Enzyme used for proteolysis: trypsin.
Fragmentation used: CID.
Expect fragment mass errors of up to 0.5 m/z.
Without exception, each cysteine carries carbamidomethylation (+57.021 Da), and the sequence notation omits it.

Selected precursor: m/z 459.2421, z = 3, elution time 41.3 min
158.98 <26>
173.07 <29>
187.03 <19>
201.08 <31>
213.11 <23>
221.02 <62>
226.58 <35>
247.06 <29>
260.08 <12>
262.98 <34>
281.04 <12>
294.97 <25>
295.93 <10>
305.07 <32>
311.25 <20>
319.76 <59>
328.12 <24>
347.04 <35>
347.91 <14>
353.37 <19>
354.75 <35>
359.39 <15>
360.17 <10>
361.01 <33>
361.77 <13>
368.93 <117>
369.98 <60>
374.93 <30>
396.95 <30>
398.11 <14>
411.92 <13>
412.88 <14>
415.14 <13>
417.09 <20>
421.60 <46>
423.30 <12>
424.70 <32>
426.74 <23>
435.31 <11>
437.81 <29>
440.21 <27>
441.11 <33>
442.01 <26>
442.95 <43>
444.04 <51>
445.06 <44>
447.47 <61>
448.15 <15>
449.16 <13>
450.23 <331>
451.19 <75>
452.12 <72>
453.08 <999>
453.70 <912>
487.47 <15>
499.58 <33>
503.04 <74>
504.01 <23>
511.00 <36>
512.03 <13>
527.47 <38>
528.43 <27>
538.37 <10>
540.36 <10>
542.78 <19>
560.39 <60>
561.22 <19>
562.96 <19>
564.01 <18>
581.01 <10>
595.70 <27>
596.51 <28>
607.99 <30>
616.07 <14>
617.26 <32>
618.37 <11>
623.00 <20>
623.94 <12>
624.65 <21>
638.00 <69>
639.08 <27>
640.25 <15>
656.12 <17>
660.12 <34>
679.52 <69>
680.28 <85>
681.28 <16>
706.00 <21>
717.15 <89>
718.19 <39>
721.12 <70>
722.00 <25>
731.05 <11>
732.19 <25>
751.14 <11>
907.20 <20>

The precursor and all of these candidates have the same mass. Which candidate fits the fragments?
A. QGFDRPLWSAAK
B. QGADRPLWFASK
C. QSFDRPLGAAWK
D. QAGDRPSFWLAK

Choice B, QGADRPLWFASK. How many b and y ions match? 3 for A, 13 for B, 5 for C and 6 for D.

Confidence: 99%
Marked peaks: {"parent-H2O(3+)": 453.08}